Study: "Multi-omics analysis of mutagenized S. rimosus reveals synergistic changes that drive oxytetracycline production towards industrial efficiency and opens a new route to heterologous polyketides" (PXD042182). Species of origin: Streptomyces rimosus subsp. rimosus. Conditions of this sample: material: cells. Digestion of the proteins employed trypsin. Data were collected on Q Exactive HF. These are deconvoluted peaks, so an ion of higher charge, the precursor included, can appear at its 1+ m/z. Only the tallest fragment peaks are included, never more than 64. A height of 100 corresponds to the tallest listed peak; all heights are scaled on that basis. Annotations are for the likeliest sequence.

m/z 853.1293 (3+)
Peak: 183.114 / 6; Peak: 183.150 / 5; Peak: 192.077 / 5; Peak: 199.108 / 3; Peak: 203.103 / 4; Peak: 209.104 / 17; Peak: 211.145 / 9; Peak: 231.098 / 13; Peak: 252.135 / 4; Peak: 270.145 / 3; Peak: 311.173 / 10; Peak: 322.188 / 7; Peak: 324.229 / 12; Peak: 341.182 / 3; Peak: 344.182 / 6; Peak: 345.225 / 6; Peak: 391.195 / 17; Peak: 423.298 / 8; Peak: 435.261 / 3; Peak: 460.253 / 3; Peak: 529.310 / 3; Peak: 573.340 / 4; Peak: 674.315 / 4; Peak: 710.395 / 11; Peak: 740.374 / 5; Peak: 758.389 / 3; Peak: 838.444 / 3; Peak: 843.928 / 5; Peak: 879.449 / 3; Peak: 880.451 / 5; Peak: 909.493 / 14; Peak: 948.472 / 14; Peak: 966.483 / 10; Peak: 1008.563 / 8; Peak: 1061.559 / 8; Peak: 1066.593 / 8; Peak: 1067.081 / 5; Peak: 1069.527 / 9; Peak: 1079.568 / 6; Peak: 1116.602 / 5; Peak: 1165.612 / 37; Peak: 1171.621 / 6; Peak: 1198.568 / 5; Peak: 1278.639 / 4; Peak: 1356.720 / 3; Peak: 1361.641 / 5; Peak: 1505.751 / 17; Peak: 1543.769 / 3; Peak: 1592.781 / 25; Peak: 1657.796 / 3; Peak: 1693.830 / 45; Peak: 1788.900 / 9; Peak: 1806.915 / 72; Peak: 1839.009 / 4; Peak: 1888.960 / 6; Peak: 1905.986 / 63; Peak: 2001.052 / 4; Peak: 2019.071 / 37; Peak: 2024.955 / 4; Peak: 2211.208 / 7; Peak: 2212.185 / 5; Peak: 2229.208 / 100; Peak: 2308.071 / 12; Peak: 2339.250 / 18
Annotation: 391.195 y3 +SER, 674.315 y6 +PAD, 1165.612 y10, 1505.751 y13 +PQD, 1592.781 y14 +S, 1693.830 y15 +T, 1806.915 y16 +L, 1905.986 y17 +V, 2019.071 y18 +L, 2229.208 y20 +PL, 1788.900 y16-H2O, 1888.960 y17-NH3, 2001.052 y18-H2O, 2211.208 y20-H2O, 2212.185 y20-NH3, 2339.250 y21-H2O, 183.114 b2-H2O, 311.173 b3-H2O, 183.150 PL-CO internal, 211.145 PL internal, 324.229 PLL internal, 423.298 PLLV internal
Peptide: VTQPLLVLTSPQDHVVRPADSER, very strong
Modifications: none; Molecular formula: C111H185N33O36; Theoretical neutral mass: 2556.3660 Da; Matched intensity: 67%; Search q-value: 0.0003; Order taken from the database: V1-Q3, P4-L5, P11-D13, H14-R17, P18-D20, S21-R23